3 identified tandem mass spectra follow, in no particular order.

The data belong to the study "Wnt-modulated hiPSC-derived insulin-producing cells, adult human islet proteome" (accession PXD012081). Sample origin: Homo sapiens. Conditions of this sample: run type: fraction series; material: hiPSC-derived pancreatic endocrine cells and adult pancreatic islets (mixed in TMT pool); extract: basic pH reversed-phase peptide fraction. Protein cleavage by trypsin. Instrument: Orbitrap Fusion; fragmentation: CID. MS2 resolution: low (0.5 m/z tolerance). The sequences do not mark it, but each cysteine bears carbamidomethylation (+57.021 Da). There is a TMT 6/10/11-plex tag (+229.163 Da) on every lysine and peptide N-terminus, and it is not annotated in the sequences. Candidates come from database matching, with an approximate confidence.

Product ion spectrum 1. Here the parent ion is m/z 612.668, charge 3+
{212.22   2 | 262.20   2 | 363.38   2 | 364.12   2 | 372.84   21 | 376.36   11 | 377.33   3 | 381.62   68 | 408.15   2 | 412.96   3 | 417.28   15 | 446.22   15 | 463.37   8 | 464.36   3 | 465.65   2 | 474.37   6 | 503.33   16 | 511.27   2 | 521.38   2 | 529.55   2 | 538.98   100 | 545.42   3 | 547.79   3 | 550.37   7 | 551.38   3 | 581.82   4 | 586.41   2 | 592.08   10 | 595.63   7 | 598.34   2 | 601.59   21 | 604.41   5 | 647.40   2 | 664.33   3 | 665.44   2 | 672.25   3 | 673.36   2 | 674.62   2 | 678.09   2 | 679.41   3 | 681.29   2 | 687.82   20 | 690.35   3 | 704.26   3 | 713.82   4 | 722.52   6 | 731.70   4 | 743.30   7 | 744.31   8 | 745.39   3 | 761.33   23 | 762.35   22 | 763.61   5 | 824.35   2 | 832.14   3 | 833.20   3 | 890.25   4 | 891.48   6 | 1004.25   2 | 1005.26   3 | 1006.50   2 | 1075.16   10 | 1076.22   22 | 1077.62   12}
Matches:
  EAIEAFNAPNSSK [99%]
Labelled peaks:
  376.36 y1
  463.37 y2
  550.37 y3
  664.33 y4
  761.33 y5
  381.62 y5(2+)
  672.25 b4
  687.82 b11(2+)
  744.31 y5-NH3
  446.22 y2-NH3 or b6(2+)
  377.33 y1 13C
  464.36 y2 13C
  745.39 y5-NH3 13C

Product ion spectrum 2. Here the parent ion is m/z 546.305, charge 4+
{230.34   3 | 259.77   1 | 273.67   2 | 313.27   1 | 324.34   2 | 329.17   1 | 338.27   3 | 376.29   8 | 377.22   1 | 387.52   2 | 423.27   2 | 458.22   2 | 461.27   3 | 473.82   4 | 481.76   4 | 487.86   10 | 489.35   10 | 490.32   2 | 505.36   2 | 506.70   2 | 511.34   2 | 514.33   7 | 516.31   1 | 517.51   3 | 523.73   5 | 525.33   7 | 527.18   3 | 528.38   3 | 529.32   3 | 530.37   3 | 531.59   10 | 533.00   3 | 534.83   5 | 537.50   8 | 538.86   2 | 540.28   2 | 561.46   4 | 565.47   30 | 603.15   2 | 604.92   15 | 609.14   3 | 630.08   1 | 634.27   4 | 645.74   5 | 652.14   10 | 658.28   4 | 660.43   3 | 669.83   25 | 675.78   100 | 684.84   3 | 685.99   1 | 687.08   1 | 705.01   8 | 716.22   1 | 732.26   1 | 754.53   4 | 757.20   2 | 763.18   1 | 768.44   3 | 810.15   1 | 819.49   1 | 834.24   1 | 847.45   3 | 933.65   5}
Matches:
  CREVAESCKDIK [99%]
Labelled peaks:
  376.29 y1
  489.35 y2
  604.92 y6(2+)
  669.83 y7(2+)
  705.01 y8(2+)
  754.53 y9(2+)
  675.78 b3
  487.86 b6(2+)
  531.59 b7(2+)
  847.45 b10(2+)
  565.47 b10(3+)
  529.32 b2-NH3
  658.28 b3-NH3
  377.22 y1 13C
  490.32 y2 13C

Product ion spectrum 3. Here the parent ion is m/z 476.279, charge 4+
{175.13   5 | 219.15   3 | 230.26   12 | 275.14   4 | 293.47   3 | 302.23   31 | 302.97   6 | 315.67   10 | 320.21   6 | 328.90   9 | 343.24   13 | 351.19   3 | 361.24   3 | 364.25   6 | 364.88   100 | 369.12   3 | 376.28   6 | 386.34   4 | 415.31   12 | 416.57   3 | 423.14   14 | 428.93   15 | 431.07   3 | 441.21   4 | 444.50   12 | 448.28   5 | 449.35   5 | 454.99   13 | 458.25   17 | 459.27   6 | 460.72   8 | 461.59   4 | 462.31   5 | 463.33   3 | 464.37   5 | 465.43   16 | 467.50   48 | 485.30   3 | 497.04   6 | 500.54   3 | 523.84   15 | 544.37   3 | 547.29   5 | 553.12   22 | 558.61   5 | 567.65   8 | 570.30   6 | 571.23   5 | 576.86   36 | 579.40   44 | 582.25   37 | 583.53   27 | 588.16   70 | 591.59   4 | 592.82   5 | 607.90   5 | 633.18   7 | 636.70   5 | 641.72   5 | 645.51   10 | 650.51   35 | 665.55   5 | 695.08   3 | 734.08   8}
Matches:
  RQVDQLTNDKAR [99%]
Labelled peaks:
  175.13 y1
  302.23 y3(2+)
  467.50 y6(2+)
  523.84 y7(2+)
  588.16 y8(2+)
  645.51 y9(2+)
  386.34 b1
  364.88 b4(2+)
  428.93 b5(2+)
  650.51 b9(2+)
  553.12 b10(3+)
  576.86 b11(3+)